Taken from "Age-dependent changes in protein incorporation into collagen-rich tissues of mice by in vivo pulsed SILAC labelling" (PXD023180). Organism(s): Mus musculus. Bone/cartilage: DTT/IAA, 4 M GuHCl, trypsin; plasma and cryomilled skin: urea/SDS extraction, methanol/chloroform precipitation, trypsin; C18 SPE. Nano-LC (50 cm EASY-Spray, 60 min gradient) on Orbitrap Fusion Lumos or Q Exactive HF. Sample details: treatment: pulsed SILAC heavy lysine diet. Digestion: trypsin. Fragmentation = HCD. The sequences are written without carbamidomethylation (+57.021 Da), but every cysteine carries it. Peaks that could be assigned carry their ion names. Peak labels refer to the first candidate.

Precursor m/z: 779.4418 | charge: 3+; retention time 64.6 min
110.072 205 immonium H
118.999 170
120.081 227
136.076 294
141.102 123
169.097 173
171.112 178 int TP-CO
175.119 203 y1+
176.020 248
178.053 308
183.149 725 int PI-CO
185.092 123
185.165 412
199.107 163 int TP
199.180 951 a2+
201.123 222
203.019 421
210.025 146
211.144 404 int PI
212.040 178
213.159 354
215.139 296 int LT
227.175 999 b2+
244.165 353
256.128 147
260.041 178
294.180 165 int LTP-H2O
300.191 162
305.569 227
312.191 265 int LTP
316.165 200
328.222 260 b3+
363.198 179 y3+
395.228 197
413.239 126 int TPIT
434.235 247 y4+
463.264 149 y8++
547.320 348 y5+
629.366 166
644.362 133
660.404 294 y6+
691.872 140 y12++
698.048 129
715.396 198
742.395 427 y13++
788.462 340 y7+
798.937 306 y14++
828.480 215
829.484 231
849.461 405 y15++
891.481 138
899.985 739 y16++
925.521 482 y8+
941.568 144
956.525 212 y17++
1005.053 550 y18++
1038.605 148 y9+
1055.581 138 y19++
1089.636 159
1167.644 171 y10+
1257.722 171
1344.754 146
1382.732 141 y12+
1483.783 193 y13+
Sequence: LLTPITTLTSQQ[+0.9840]IHQILASTR
Confidence in the match: fairly confident
Next best: -
PTMs: deamidation on Q12
Elemental formula: C103H178N28O33
Theoretical neutral mass: 2335.3111 Da
Species: Mus musculus
Observed mass: 2335.304 Da